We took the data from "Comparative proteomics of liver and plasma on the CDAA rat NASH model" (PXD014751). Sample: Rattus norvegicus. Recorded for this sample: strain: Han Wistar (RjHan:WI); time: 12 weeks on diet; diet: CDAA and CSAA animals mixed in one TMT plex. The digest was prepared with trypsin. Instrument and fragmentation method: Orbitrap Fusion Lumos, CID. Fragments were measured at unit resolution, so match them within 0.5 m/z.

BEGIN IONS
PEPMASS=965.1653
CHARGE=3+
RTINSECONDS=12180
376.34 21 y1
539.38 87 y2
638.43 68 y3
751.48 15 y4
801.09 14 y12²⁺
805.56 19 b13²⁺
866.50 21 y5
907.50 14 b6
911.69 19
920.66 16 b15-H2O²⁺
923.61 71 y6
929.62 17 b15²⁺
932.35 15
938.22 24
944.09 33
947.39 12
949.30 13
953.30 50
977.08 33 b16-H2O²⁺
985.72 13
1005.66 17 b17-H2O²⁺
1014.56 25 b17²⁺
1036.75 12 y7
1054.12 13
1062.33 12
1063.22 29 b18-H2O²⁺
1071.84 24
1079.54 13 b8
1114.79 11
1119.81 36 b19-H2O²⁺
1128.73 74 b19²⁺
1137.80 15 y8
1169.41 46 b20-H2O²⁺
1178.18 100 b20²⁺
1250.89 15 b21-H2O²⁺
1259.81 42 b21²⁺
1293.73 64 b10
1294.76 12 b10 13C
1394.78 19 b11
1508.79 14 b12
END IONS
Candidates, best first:
1) (tmt)-SVTEFNGDTITNTM(ox)TLGDIVYK(tmt) (almost certain, 99%)
Modified residues: a TMT 6/10/11-plex tag on the N-terminus, oxidation on M14 and a TMT 6/10/11-plex tag on K22
Bond coverage: 14 of 21
Taxon: Rattus norvegicus
Observed mass: 2892.474 Da